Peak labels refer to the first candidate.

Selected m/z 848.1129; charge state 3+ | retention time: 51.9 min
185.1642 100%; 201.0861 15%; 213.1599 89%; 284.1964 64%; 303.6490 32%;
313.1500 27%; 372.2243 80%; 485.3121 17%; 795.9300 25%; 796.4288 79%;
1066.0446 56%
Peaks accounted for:
372.2243  y4
485.3121  y5 +L
213.1599  b2 +LV
284.1964  b3 +A
796.4288  y8-H2O
185.1642  a2
201.0861  AE internal
313.1500  PSGA internal
Best hit: LVAEPSGAVTTAAYLFHAEELPAGK (60%)

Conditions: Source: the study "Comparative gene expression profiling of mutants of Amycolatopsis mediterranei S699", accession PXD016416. Species of origin: Amycolatopsis mediterranei S699. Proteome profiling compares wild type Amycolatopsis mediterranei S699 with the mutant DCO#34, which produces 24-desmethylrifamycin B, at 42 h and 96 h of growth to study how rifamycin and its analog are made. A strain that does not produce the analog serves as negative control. Digestion protease: trypsin. Measured on Q Exactive.